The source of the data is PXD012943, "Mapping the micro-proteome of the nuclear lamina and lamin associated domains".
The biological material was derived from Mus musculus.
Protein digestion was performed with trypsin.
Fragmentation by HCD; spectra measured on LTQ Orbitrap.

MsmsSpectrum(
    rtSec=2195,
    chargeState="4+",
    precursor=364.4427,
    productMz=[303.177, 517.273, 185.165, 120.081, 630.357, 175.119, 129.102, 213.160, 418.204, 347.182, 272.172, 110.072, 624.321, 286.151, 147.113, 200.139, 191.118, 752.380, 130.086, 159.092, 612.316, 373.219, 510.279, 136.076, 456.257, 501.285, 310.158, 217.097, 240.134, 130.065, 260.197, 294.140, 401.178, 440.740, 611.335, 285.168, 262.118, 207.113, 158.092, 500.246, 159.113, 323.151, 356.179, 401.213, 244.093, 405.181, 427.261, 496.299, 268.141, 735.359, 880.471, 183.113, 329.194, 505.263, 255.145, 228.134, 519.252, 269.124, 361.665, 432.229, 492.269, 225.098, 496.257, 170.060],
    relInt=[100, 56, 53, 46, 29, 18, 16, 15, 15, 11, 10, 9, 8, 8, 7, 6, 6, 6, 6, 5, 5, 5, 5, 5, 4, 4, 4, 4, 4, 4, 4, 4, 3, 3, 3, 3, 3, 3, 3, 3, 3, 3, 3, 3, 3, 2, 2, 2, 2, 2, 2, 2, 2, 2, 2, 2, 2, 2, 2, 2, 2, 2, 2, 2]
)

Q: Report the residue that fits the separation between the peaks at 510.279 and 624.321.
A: The difference is 114.042, which corresponds to asparagine (N), residue mass 114.043.

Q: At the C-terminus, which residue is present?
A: The residue is arginine (R).

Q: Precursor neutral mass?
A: The expression (m/z − 1.00728) × 4 evaluates to 1453.742 Da.

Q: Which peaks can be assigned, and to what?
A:
ion	m/z
y1	175.12
y2	272.17
y3	373.22
y4	510.28
y5	624.32
y6	752.38
y7	880.47
y7^2	440.74
y8^2	505.26
y1-NH3	158.09
y2-NH3	255.15
y4-H2O	492.27
y6-NH3	735.36
y7-NH3^2	432.23
y8-H2O^2	496.26
a2	191.12
int EKQN	500.25
imm(H)	110.07
imm(F)	120.08

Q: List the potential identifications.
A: AFNLEKQNHTPR
Reliability: high
Other candidates: none

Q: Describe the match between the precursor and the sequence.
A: Error in ppm: -0.6 (calculated m/z 364.4429).

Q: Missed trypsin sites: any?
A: Yes, 1; the enzyme did not cut after K6.